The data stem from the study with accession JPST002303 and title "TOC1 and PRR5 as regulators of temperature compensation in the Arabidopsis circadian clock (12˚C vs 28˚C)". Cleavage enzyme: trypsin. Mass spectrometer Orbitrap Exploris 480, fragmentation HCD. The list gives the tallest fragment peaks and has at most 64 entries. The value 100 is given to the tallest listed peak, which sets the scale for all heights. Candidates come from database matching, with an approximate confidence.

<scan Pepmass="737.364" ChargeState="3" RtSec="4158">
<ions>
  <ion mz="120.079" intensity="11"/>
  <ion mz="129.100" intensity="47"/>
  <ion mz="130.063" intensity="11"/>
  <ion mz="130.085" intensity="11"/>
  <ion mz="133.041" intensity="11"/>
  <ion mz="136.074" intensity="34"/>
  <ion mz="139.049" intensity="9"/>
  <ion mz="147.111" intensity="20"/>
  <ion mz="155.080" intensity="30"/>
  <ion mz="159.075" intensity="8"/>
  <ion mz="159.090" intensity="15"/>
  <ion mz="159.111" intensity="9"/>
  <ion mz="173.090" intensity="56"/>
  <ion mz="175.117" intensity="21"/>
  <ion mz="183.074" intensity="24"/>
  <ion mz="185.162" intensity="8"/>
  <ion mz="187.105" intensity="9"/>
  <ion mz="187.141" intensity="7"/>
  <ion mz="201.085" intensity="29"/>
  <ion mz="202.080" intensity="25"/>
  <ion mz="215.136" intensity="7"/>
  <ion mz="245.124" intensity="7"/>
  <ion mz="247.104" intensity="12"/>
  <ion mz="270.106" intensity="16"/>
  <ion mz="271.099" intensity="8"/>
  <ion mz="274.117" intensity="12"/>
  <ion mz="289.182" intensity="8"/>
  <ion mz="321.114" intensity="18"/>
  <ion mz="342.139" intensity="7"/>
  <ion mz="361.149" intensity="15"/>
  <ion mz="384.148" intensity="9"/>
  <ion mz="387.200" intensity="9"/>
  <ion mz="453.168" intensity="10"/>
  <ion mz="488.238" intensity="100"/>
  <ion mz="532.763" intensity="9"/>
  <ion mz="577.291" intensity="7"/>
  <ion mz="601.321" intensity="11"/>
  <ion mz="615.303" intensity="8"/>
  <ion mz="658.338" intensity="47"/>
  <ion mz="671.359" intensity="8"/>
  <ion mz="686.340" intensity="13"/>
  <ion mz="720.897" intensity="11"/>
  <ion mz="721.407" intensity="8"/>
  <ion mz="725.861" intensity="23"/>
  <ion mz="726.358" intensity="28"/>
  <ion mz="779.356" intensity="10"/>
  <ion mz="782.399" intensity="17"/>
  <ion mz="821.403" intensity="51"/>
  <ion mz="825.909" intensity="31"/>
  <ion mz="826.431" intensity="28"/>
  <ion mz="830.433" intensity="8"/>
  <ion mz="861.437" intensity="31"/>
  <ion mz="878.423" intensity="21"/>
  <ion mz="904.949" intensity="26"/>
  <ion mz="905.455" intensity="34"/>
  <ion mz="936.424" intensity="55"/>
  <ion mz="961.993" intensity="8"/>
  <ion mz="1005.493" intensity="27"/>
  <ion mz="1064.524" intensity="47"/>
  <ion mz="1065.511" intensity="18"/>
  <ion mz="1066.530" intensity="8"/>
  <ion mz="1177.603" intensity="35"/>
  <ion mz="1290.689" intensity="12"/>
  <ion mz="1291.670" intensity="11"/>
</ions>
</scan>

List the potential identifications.
EASNSASLC[+57.0215]ILKDYGIPSER
Certainty: 0.99

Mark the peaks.
y4 (488.238); a2 (173.090); y8 (936.424); y7 (821.403); y6 (658.338); y9 (1064.524); y10 (1177.603); y16 2+ M+1 (905.455); Y immonium (136.074); y14 2+ (825.909); y15 2+ (861.437); b2 (201.085); y12 2+ M+1 (726.358); y18 2+ (1005.493); y16 2+ (904.949); internal SN (202.080); b2-H2O (183.074); y12 2+ (725.861); y1 (175.117); y13 2+ (782.399); b3-H2O (270.106); internal SLC[+57.0215] (361.149); internal LC[+57.0215] (274.117); y11 (1290.689); y5 (601.321); C(cam) immonium (133.041); b4-H2O (384.148); internal LC[+57.0215]I (387.200); y9 2+ (532.763); internal AS (159.075)

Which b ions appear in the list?
b2.

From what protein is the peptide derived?
Protease Do-like 2, chloroplastic (DEGP2, O82261), residues 548 to 567; it is shared, with other genes numbering 1.

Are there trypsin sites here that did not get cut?
1, after K12.